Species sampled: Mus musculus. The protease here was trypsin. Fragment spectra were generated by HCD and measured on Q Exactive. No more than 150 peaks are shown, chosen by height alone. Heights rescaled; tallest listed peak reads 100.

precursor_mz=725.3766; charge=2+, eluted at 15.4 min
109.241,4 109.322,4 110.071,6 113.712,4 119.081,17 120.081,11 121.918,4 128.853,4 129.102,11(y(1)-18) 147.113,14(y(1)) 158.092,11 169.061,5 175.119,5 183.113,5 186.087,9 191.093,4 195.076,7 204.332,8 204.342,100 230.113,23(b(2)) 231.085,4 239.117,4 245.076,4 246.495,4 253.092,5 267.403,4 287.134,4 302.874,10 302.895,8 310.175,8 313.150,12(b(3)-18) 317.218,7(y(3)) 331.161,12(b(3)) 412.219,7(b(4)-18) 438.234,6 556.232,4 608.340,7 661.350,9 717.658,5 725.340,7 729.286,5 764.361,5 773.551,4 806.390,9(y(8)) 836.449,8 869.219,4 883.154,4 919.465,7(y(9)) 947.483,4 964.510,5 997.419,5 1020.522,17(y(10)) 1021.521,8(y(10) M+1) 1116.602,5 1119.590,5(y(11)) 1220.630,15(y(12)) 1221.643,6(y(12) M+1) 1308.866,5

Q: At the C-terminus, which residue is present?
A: K, lysine.

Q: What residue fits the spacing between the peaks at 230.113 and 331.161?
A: Measured gap 101.048 versus residue mass 101.048: a match to threonine (T).

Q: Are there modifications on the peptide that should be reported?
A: Yes, record deamidation on N11.

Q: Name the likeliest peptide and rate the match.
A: TQTVTISDTAN(+0.98)AVK
Probability correct: 90%

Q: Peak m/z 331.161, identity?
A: Ion b(3) is the peak at m/z 331.161: the first 3 residues (TQT), charge 1+.